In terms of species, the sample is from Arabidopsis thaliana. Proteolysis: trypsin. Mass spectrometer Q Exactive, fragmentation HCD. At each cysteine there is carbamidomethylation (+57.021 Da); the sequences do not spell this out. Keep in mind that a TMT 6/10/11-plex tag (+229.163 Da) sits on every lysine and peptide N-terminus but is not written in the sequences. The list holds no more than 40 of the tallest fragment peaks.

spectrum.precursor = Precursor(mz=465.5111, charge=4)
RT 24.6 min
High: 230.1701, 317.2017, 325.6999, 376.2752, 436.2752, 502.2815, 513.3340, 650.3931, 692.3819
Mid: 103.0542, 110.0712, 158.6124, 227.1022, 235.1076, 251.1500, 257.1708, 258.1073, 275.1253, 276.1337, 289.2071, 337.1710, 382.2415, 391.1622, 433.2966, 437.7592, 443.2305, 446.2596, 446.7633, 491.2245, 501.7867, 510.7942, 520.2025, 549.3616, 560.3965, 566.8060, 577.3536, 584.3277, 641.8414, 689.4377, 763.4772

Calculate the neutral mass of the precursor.
1858.015 Da, i.e. (m/z − 1.00728) × 4.

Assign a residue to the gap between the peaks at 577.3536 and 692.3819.
Delta = 115.0283; match: aspartate (D) (residue mass 115.0269).

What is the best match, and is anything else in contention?
SFIDFQELHHK
Confidence in the match: 99%
Competing matches: n/a

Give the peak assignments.
376.2752 (y1 +K), 513.3340 (y2 +H), 257.1708 (y2^2+), 650.3931 (y3 +H), 325.6999 (y3^2+), 763.4772 (y4 +L), 382.2415 (y4^2+), 446.7633 (y5^2+ +E), 510.7942 (y6^2+ +Q), 584.3277 (y7^2+ +F), 641.8414 (y8^2+ +D), 317.2017 (b1 +S), 577.3536 (b3 +FI), 692.3819 (b4 +D), 437.7592 (y5-H2O^2+), 501.7867 (y6-H2O^2+), 502.2815 (y6-NH3^2+), 446.2596 (b2-H2O), 289.2071 (a1), 436.2752 (a2), 549.3616 (a3), 251.1500 (int LH), 258.1073 (int QE), 275.1253 (int HH), 276.1337 (int FQ), 391.1622 (int DFQ), 520.2025 (int DFQE), 110.0712 (H immonium), 230.1701 (tag ion)

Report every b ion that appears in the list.
b1, b3 and b4.

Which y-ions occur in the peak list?
y1, y2, y3, y4, y5, y6, y7 and y8.

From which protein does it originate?
F1K23.12 (Q9SHQ0), residues 346 to 356; it is shared, with other genes numbering 3.

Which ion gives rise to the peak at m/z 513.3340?
The signal at m/z 513.3340 corresponds to y2, namely the last 2 residues (HK), charge 1+.